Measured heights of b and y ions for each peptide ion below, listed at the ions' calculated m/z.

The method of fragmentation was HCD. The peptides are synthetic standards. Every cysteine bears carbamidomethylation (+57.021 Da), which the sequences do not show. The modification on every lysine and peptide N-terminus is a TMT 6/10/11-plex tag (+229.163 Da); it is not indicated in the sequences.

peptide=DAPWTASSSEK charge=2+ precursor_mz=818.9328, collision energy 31
ion at 345.197, 75 <b1>
ion at 376.276, 38 <y1>
ion at 416.234, 100 <b2>
ion at 611.319, 12 <y9^2+>
ion at 679.382, 25 <y4>
ion at 699.366, 12 <b4>
ion at 766.414, 38 <y5>
ion at 800.414, 25 <b5>
ion at 837.452, 38 <y6>
ion at 871.451, 25 <b6>
ion at 938.499, 25 <y7>
ion at 1221.631, 88 <y9>
ion at 1261.590, 12 <b10>
ion at 1292.668, 38 <y10>

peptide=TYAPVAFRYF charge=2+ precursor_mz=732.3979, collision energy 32
ion at 166.086, 3 <y1>
ion at 329.150, 18 <y2>
ion at 331.218, 49 <b1>
ion at 485.251, 7 <y3>
ion at 494.281, 52 <b2>
ion at 565.318, 93 <b3>
ion at 568.327, 100 <b8^2+>
ion at 632.319, 6 <y4>
ion at 649.858, 21 <b9^2+>
ion at 662.371, 9 <b4>
ion at 703.356, 11 <y5>
ion at 761.440, 68 <b5>
ion at 802.425, 6 <y6>
ion at 832.477, 70 <b6>
ion at 899.477, 89 <y7>
ion at 970.515, 49 <y8>
ion at 979.545, 21 <b7>
ion at 1133.578, 66 <y9>

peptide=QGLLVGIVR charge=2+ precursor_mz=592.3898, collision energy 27
ion at 175.119, 100 <y1>
ion at 274.187, 8 <y2>
ion at 358.229, 53 <b1>
ion at 415.250, 5 <b2>
ion at 444.293, 10 <y4>
ion at 528.334, 16 <b3>
ion at 543.361, 8 <y5>
ion at 641.418, 19 <b4>
ion at 656.445, 14 <y6>
ion at 740.487, 20 <b5>
ion at 797.508, 24 <b6>
ion at 826.551, 29 <y8>
ion at 910.592, 25 <b7>
ion at 1009.661, 30 <b8>

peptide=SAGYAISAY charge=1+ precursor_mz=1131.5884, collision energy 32
ion at 317.202, 10 <b1>
ion at 388.239, 12 <b2>
ion at 445.261, 22 <b3>
ion at 608.324, 60 <b4>
ion at 679.361, 100 <b5>
ion at 792.445, 47 <b6>
ion at 879.477, 31 <b7>
ion at 950.514, 9 <b8>

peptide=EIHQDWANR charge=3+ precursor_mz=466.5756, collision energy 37
ion at 175.119, 24 <y1>
ion at 289.162, 9 <y2>
ion at 305.182, 14 <b3^2+>
ion at 359.213, 92 <b1>
ion at 360.199, 29 <y3>
ion at 369.211, 11 <b4^2+>
ion at 426.724, 23 <b5^2+>
ion at 463.715, 4 <y7^2+>
ion at 472.297, 100 <b2>
ion at 519.764, 1 <b6^2+>
ion at 520.257, 1 <y8^2+>
ion at 546.278, 63 <y4>
ion at 555.282, 2 <b7^2+>
ion at 609.356, 30 <b3>
ion at 661.305, 36 <y5>
ion at 789.364, 27 <y6>
ion at 852.441, 3 <b5>
ion at 926.423, 2 <y7>

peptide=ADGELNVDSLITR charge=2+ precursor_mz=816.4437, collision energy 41
ion at 175.119, 52 <y1>
ion at 276.167, 14 <y2>
ion at 301.207, 28 <b1>
ion at 389.251, 8 <y3>
ion at 416.234, 54 <b2>
ion at 473.256, 11 <b3>
ion at 502.335, 7 <y4>
ion at 589.367, 100 <y5>
ion at 602.298, 63 <b4>
ion at 704.394, 7 <y6>
ion at 715.382, 31 <b5>
ion at 803.462, 4 <y7>
ion at 829.425, 50 <b6>
ion at 917.505, 6 <y8>
ion at 928.494, 9 <b7>
ion at 1030.589, 10 <y9>
ion at 1043.521, 25 <b8>
ion at 1130.553, 14 <b9>
ion at 1159.632, 1 <y10>
ion at 1216.653, 36 <y11>
ion at 1243.637, 3 <b10>
ion at 1331.680, 6 <y12>